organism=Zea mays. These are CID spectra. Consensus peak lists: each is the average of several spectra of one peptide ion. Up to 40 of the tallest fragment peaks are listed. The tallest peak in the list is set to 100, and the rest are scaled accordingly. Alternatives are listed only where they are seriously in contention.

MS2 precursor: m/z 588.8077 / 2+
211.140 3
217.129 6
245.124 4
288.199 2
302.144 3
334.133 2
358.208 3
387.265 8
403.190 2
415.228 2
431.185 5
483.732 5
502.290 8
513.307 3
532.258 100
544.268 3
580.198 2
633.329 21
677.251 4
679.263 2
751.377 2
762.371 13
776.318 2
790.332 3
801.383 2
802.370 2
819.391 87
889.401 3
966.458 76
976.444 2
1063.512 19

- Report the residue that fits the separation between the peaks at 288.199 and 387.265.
  A difference of 99.066 is observed; it matches valine (V), residue mass 99.068.

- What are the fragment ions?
  288.199 y2 +LR; 387.265 y3 +V; 502.290 y4 +D; 633.329 y5 +M; 762.371 y6 +E; 819.391 y7 +G; 966.458 y8 +F; 483.732 y8 2+; 1063.512 y9 +P; 532.258 y9 2+; 211.140 b2 +LP; 358.208 b3 +F; 415.228 b4 +G; 544.268 b5 +E; 790.332 b7 +MD; 889.401 b8 +V; 801.383 y7-H2O; 802.370 y7-NH3; 217.129 int. PF-CO; 245.124 int. PF; 302.144 int. PFG; 334.133 int. FGE; 431.185 int. PFGE; 677.251 int. PFGEMD

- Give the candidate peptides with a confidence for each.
  LPFGEMDVLR
Conf.: 99%

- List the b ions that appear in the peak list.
  b2, b3, b4, b5, b7 and b8.

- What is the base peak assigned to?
  Peak at m/z 532.258, assigned y9 2+: the last 9 residues (PFGEMDVLR), charge 2+.

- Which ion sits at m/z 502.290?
  Peak at m/z 502.290, assigned y4: the last 4 residues (DVLR), charge 1+.

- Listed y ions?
  y2, y3, y4, y5, y6, y7, y8 and y9.